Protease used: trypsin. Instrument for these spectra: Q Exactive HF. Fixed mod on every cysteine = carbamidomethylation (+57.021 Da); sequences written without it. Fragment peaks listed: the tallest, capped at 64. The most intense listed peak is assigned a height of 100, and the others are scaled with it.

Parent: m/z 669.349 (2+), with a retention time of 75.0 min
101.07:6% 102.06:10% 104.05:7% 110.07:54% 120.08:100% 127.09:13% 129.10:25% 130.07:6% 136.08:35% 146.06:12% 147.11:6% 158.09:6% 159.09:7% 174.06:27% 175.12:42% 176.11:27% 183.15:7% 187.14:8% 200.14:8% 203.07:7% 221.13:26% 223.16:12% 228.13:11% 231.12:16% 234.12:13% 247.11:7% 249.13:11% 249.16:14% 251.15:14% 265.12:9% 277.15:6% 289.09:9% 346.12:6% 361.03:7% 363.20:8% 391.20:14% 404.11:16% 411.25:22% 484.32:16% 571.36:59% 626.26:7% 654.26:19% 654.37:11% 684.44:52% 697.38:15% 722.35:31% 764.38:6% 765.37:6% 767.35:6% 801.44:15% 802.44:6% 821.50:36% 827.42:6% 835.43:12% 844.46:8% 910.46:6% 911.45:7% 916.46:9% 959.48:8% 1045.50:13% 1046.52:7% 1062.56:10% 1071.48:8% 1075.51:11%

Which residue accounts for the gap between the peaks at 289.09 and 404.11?
Between the peaks lies a gap of 115.02, matching aspartate (D), for which the residue mass is 115.03.

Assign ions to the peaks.
y(1) = 175.12, y(4) = 484.32, y(5) = 571.36, y(6) = 684.44, y(7) = 821.50, y(7)^2 = 411.25, b(1) = 174.06, b(2) = 289.09, b(3) = 404.11, b(5) = 654.26, y(1)-NH3 = 158.09, a(1) = 146.06, a(5) = 626.26, immonium M = 104.05, immonium H = 110.07

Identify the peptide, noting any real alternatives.
1. [Acetyl]-MDDLHISPVLR 0.99

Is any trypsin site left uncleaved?
No missed sites.

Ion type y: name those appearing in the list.
y1, y4, y5, y6 and y7.

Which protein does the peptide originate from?
HP domain-containing protein (DPMN_182050, A0A9D4DGE7), residues 1 to 11.